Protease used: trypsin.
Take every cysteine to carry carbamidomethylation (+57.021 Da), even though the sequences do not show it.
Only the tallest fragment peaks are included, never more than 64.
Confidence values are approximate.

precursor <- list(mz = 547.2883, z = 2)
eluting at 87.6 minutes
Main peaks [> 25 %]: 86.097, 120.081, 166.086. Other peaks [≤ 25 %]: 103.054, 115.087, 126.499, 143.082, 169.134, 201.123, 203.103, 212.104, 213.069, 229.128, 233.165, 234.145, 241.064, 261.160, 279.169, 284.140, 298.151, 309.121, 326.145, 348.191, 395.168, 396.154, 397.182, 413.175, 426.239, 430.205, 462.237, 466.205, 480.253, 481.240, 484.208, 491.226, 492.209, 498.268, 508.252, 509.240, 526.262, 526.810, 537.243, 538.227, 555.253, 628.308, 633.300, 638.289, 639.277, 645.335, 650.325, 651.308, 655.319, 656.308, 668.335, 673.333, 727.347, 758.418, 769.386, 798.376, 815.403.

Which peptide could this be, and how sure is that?
AAPNNSIFLF (0.99)

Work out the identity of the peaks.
[(166.086, "y1"), (279.169, "y2"), (426.239, "y3"), (143.082, "b2"), (555.253, "b6"), (668.335, "b7"), (815.403, "b8"), (261.160, "y2-H2O"), (537.243, "b6-H2O"), (538.227, "b6-NH3"), (650.325, "b7-H2O"), (651.308, "b7-NH3"), (798.376, "b8-NH3"), (115.087, "a2"), (201.123, "int SI"), (212.104, "int PN"), (326.145, "int PNN"), (348.191, "int SIF"), (397.182, "int APNN"), (413.175, "int PNNS"), (462.237, "int NSIF"), (526.262, "int PNNSI"), (673.333, "int PNNSIF"), (86.097, "immonium L/I"), (120.081, "immonium F")]